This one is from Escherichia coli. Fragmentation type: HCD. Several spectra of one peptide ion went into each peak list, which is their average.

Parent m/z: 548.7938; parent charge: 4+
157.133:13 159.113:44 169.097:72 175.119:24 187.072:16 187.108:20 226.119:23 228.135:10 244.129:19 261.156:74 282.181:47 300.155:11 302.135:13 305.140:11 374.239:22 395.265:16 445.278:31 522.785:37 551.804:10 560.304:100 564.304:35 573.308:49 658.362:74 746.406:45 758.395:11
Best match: PAIIFHLHDTLGMSVDAINK
Posterior probability: 99%
Explained intensity: 90%; Bonds covered: 11 of 19; Species: Escherichia coli; Residues the ladder does not order: P1-A2, F5-D9, L11-G12, S14-V15, N19-K20
Labelled peaks:
159.113  internal-SV-CO
169.097  b2
187.072  internal-DA
187.108  internal-SV
228.135  internal-IN
244.129  y2-NH3
261.156  y2
282.181  b3
300.155  internal-DAI
302.135  internal-SVD
374.239  y3
395.265  b4
445.278  y4
522.785  b9²⁺
560.304  y5
564.304  b10-H2O²⁺
573.308  b10²⁺
658.362  b12²⁺
746.406  y7
758.395  b14-H2O²⁺